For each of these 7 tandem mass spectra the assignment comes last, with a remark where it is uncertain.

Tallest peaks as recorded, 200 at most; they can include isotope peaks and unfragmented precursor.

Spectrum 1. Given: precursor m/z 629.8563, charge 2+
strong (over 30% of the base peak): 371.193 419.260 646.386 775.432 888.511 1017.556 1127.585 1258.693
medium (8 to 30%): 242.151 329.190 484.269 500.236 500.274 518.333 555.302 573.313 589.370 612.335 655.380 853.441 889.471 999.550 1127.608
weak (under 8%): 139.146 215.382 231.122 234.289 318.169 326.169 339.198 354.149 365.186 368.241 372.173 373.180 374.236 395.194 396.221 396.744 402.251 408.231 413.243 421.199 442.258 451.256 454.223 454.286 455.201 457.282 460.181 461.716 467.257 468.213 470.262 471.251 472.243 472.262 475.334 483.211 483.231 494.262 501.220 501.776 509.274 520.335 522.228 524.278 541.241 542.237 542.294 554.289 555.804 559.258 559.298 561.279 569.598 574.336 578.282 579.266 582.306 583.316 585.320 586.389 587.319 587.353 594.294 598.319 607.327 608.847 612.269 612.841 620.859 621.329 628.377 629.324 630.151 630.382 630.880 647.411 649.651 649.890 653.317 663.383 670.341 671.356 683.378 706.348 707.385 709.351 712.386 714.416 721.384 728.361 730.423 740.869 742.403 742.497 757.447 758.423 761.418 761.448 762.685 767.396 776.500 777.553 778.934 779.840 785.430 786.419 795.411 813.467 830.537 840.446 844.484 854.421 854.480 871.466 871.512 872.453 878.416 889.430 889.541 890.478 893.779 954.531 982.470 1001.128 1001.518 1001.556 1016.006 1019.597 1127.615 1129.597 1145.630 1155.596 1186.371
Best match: LQELEGAVK[Carbamidomethyl]SK
Confidence: favoured, 65%
Competing matches: LQELEGAVKSK[Carbamidomethyl] (outside chance, 5%); other (outside chance, 30%)
What each peak is, assuming the first:
mz,ion
242.151,b2
371.193,b3
372.173,internal ELE
419.260,y3
467.257,b4-NH3
484.269,b4
500.236,internal QELE
500.274,y9-H2O^2+
509.274,y9^2+
518.333,y4
573.313,y10^2+
589.370,y5
620.859,prec-H2O^2+
621.329,prec-NH3^2+
646.386,y6
653.317,b6-NH3
670.341,b6
775.432,y7
840.446,b8
888.511,y8
999.550,y9-H2O
1017.556,y9
1127.608,y10-H2O
1145.630,y10
1258.693,prec

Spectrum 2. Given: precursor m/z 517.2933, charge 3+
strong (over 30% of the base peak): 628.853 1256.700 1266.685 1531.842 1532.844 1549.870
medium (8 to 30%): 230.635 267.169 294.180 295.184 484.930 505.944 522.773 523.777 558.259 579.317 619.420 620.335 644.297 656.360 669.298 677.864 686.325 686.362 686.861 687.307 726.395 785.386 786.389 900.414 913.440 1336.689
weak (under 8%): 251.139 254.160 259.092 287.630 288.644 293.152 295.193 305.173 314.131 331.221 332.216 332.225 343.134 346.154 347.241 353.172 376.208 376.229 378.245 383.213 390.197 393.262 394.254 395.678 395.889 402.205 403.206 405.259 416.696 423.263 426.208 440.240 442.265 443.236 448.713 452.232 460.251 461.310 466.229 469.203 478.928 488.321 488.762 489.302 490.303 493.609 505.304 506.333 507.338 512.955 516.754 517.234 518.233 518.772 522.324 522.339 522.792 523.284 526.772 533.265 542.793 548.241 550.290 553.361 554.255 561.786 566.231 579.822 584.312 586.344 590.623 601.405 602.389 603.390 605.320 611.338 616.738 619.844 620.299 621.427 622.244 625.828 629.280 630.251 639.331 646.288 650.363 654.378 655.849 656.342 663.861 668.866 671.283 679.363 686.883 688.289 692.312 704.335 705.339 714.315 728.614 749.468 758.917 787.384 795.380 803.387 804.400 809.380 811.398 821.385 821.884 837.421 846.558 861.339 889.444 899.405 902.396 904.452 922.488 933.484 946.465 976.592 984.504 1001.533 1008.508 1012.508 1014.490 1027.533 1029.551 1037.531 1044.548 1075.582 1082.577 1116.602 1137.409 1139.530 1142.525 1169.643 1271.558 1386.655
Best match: unassigned

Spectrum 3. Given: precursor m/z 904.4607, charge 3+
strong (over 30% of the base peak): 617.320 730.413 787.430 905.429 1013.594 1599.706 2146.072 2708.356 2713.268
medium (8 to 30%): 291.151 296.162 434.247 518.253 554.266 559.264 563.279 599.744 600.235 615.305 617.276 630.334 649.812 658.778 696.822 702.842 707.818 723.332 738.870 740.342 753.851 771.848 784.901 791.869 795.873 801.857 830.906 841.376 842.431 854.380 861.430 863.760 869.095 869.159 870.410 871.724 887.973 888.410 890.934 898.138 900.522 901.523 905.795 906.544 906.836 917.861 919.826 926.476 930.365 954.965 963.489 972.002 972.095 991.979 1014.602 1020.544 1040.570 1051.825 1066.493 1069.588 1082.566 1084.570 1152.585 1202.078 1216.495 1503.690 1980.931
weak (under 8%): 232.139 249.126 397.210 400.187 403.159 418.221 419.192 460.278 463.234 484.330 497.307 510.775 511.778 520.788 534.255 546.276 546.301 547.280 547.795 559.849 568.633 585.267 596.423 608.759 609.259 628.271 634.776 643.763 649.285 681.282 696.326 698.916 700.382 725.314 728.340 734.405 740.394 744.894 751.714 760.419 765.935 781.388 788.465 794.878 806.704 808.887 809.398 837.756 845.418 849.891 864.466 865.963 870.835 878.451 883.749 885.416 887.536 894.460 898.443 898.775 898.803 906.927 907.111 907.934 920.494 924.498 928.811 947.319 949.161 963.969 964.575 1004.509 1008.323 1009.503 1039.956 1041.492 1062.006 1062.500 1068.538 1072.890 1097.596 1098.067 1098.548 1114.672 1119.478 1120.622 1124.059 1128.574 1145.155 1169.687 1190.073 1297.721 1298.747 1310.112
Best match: H[Carbamidomethyl]YQEEGQGTEVVQGVLLGLVVEDR
Confidence: outside chance, 15%
Competing matches: [Carbamidomethyl]-HYQEEGQGTEVVQGVLLGLVVEDR (outside chance, 10%); other (favoured, 75%)
What each peak is, assuming the first:
mz,ion
419.192,y3
518.253,y4
599.744,b10-H2O^2+
600.235,b10-NH3^2+
608.759,b10^2+
609.259,b10^2+ isotope
617.320,y5
649.285,b11-H2O^2+
698.916,y13^2+
707.818,b12^2+
730.413,y6
771.848,b13^2+
787.430,y7
841.376,b15-NH3^2+
849.891,b15^2+
898.443,prec-H2O^3+
898.775,prec-H2O^3+ isotope
898.803,prec-NH3^3+
900.522,y8
901.523,y8 isotope
1013.594,y9
1014.602,y9 isotope
1040.570,y20-NH3^2+
1169.687,y11
1216.495,b10
1599.706,b14

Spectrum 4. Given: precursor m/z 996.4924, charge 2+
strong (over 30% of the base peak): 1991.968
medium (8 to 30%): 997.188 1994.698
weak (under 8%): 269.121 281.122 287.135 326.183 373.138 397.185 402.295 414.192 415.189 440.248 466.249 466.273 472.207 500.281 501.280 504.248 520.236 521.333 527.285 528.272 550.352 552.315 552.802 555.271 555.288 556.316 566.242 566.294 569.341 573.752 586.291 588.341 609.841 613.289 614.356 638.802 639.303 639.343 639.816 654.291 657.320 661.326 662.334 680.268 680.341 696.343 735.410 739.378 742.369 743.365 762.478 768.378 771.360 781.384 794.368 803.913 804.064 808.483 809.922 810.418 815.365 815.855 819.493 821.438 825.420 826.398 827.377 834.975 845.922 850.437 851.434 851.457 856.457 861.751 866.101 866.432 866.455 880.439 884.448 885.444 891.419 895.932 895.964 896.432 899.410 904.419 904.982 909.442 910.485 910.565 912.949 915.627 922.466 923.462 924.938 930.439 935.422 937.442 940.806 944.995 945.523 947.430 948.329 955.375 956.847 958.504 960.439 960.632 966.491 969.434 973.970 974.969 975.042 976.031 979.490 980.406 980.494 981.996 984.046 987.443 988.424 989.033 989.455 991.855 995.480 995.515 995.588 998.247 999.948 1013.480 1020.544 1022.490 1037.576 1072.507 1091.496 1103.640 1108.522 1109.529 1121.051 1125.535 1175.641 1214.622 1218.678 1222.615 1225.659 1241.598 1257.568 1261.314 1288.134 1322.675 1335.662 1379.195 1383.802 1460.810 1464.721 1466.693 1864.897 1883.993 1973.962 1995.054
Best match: [Carbamidomethyl]-AGTQIENIEEDFRDGLK
Confidence: outside chance, 35%
Competing matches: other (favoured, 65%)
What each peak is:
mz,ion
269.121,b3-H2O
287.135,b3
397.185,b4-H2O
415.189,b4
500.281,a5
528.272,b5
588.341,y5
657.320,b6
735.410,y6
743.365,a7
771.360,b7
850.437,y7
851.434,y7 isotope
866.432,b8-H2O
884.448,b8
885.444,b8 isotope
923.462,y16-H2O^2+
979.490,y8
980.494,y8 isotope
1013.480,b9
1091.496,y9-NH3
1108.522,y9
1109.529,y9 isotope
1257.568,b11
1335.662,y11
1464.721,y12
1991.968,prec

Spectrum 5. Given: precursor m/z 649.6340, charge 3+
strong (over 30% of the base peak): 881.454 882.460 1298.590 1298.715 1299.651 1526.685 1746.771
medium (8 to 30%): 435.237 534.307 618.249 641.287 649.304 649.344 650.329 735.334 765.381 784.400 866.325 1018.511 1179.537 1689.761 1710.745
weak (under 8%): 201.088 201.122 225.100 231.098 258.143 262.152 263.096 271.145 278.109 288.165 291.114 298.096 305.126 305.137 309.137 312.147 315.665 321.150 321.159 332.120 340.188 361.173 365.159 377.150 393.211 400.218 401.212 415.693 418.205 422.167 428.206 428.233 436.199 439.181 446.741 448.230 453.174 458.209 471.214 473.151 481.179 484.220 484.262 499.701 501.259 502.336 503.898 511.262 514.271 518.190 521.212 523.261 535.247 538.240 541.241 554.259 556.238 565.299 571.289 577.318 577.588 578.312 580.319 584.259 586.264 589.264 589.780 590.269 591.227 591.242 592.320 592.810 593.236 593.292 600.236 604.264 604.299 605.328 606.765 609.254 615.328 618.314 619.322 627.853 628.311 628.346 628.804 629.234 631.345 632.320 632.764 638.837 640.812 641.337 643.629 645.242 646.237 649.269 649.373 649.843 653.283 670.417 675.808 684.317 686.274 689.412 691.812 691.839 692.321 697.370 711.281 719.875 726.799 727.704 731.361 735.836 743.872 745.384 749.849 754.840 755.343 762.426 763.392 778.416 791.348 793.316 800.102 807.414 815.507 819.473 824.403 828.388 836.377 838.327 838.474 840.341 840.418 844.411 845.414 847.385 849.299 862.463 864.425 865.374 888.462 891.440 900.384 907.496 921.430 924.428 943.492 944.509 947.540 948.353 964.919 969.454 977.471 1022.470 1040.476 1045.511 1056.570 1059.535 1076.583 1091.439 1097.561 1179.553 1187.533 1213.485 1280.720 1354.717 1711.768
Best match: SLGYGSGFC[Carbamidomethyl]HPSYVPYR
Confidence: secure, 99%
Share of listed intensity explained: 36%; Protein's organism: Mus musculus
What each peak is:
mz,ion
201.122,b2
258.143,b3
298.096,internal C[Carbamidomethyl]H
321.150,y2-NH3
418.205,y3-NH3
435.237,y3
534.307,y4
589.780,y9^2+
604.264,b7-H2O
643.629,prec-H2O^3+
691.812,y11^2+
697.370,y5
735.334,y12^2+
735.836,y12^2+ isotope
754.840,y13-H2O^2+
755.343,y13-H2O^2+ isotope
784.400,y6
836.377,y14-H2O^2+
864.425,y7-NH3
865.374,y15-NH3^2+
881.454,y7
882.460,y7 isotope
921.430,y16-H2O^2+
1018.511,y8
1526.685,y13
1689.761,y14
1746.771,y15

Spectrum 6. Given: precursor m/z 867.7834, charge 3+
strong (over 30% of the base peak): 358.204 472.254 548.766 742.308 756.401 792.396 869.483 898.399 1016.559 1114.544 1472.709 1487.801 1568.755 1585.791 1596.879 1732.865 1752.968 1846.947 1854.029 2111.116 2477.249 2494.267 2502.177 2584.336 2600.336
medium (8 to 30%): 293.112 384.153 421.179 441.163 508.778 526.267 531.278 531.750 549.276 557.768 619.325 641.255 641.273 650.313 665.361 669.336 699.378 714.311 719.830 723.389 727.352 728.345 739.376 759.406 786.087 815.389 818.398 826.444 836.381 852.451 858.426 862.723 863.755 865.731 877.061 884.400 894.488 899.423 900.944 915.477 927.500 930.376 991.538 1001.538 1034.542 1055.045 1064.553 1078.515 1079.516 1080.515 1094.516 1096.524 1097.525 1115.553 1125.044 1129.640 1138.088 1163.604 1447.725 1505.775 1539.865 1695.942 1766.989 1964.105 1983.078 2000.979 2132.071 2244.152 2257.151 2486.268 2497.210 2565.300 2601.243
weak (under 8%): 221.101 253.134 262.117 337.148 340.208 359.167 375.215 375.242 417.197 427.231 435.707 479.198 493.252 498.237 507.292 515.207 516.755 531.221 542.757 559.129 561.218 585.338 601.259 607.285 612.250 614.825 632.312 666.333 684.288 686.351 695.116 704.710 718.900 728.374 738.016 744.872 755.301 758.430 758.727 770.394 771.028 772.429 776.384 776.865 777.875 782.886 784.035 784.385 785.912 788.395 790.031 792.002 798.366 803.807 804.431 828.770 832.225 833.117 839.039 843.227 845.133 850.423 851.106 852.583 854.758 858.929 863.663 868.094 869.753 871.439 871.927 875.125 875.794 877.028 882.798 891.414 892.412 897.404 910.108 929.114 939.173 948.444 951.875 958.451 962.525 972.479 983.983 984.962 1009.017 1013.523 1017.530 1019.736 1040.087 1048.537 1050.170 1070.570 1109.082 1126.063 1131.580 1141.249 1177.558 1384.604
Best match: QK[Carbamidomethyl]VEGSEPTTPFNLFIGNLNPNK
Confidence: outside chance, 15%
Competing matches: QKVEGSE[Carbamidomethyl]PTTPFNLFIGNLNPNK (outside chance, 5%); QKVE[Carbamidomethyl]GSEPTTPFNLFIGNLNPNK (outside chance, 5%); other (favoured, 75%)
What each peak is, assuming the first:
mz,ion
358.204,y3
472.254,y4
498.237,b9-H2O^2+
508.778,y9^2+
548.766,b10-H2O^2+
557.768,b10^2+
585.338,y5
619.325,internal PFNLF
686.351,b6
699.378,y6
728.345,b13-NH3^2+
739.376,y7-NH3
756.401,y7
784.385,b14-H2O^2+
785.912,y14-H2O^2+
798.366,b7-NH3
815.389,b7
852.451,y8-NH3
858.426,b15-NH3^2+
858.929,b15-NH3^2+ isotope
869.483,y8
1009.017,b18^2+
1016.559,y9
1096.524,b10-H2O
1097.525,b10-H2O isotope
1114.544,b10
1115.553,b10 isotope
1129.640,y10
1472.709,b13
1487.801,y13
1568.755,b14-NH3
1585.791,b14
1732.865,b15
2244.152,b20

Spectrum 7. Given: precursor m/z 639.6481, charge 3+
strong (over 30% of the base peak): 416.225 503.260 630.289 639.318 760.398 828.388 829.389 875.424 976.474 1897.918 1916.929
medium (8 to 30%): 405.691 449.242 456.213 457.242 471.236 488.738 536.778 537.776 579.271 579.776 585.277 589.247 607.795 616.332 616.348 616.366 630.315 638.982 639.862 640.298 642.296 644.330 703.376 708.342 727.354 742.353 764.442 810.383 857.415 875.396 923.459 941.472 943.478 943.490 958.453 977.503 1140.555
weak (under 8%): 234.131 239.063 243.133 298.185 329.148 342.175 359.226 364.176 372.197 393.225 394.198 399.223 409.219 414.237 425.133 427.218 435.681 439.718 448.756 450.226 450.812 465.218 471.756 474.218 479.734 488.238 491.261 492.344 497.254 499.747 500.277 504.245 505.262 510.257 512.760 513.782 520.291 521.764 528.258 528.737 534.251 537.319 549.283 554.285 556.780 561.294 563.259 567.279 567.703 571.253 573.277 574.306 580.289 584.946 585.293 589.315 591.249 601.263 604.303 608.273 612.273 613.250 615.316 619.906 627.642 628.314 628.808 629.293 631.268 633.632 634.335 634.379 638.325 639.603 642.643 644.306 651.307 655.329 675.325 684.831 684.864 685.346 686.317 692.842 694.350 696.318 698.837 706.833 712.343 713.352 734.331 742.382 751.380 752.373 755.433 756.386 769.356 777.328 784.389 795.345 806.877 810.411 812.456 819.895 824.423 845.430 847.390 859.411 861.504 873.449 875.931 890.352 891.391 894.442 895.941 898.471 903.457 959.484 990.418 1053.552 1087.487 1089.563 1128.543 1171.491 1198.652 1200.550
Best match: QKEFD[Dehydrated]PTITDGSLSGPSR
Confidence: favoured, 75%
Competing matches: QKE[Dehydrated]FDPTITDGSLSGPSR (outside chance, 10%)
Protein's organism: Mus musculus
What each peak is, assuming the first:
mz,ion
329.148,internal SGPS
342.175,y3-NH3
364.176,b6^2+
405.691,b7-H2O^2+
416.225,y4
471.236,b8^2+
479.734,y10-H2O^2+
488.738,y10^2+
503.260,y5
512.760,b9-H2O^2+
521.764,b9^2+
579.271,b10^2+
579.776,b10^2+ isotope
585.293,internal PTITDG
607.795,b11^2+
612.273,b5-H2O
616.348,y6
630.289,b5
642.296,b12-H2O^2+
644.330,y13^2+
651.307,b12^2+
692.842,y14^2+
698.837,b13-H2O^2+
703.376,y7
727.354,b6
742.353,b14-H2O^2+
742.382,y8-H2O
760.398,y8
810.383,b7-H2O
819.895,b16-NH3^2+
828.388,b7
829.389,b7 isotope
857.415,y9-H2O
875.424,y9
923.459,b8-H2O
941.472,b8
958.453,y10-H2O
976.474,y10
1089.563,y11
1916.929,prec

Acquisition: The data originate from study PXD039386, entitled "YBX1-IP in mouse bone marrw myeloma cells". Species sampled: Mus musculus. Proteins interacting with YBX1 were immunoprecipitated from total lysate of mouse bone marrow myeloma cells using a YBX1 antibody and identified by mass spectrometry. The sample: material: bone marrow myeloma cells; treatment: immunoprecipitation with anti-YBX1 antibody; extract: YBX1 immunoprecipitate, in-gel trypsin digest. Digested with trypsin. How were the spectra acquired? On Q Exactive HF, using CID.